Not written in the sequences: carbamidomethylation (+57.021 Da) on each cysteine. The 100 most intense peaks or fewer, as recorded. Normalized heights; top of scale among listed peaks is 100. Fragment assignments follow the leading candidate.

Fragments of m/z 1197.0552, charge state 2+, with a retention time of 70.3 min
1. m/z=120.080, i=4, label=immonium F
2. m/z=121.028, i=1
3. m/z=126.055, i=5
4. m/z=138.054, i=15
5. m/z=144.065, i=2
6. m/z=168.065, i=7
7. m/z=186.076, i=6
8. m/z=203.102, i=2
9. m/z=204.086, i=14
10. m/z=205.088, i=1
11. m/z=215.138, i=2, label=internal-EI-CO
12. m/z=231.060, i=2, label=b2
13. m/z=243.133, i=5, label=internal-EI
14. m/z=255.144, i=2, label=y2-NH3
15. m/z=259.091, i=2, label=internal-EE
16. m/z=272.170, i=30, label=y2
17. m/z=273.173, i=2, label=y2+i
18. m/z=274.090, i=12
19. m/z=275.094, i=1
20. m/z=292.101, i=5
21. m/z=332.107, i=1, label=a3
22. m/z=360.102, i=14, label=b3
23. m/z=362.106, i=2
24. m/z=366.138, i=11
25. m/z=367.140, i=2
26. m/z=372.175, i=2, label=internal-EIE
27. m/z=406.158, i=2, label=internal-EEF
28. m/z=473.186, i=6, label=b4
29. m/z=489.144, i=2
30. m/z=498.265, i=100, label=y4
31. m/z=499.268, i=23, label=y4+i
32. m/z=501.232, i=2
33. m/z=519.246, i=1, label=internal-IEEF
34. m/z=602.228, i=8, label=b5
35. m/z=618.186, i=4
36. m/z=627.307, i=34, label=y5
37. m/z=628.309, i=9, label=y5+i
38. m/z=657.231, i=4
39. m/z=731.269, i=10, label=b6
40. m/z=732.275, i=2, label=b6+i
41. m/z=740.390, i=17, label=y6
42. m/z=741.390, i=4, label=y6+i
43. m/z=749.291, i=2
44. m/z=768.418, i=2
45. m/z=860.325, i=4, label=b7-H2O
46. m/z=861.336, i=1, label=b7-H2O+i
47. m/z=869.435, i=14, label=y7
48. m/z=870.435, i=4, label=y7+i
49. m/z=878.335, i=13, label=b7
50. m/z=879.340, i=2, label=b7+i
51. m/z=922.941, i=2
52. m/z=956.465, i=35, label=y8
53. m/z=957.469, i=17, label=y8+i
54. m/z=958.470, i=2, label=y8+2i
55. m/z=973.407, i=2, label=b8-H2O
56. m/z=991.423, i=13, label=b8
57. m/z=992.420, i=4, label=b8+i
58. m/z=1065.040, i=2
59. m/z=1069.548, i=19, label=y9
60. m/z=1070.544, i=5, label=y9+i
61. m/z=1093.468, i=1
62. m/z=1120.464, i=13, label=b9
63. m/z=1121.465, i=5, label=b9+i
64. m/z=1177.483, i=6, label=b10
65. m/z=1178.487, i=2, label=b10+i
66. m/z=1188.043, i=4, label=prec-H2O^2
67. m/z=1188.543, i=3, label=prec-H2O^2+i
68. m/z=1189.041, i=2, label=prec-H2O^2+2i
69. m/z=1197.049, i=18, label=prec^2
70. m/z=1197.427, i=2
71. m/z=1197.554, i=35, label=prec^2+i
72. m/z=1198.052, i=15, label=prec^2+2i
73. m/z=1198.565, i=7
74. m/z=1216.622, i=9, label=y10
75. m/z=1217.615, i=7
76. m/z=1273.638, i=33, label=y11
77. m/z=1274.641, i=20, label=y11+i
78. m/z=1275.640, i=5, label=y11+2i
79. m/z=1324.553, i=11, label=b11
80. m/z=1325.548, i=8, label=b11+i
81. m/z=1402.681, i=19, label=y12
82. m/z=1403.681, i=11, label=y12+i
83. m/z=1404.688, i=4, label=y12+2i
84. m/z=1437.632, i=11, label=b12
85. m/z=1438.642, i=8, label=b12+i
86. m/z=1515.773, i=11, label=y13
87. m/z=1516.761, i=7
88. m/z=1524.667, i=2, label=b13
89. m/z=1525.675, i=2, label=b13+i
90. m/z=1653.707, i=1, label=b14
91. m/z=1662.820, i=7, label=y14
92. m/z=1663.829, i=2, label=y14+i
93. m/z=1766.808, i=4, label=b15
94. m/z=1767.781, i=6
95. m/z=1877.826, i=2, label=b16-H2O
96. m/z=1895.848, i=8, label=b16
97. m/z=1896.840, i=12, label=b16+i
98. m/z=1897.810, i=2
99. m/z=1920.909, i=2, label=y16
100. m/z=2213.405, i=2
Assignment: DDEIEEFLEGFLSELEPEPR (prob. 0.99)
Formula: C106H157N23O40 | Theoretical neutral mass: 2392.0958 Da | Precursor mass error: +0.0 ppm | Share of listed intensity explained: 83% | Backbone bonds with an ion: 16 of 19 | Taxon: Homo sapiens | Precursor neutral mass: 2392.096 Da

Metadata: Taxonomy: Homo sapiens. The sample: material: urine. Acquired with HCD fragmentation.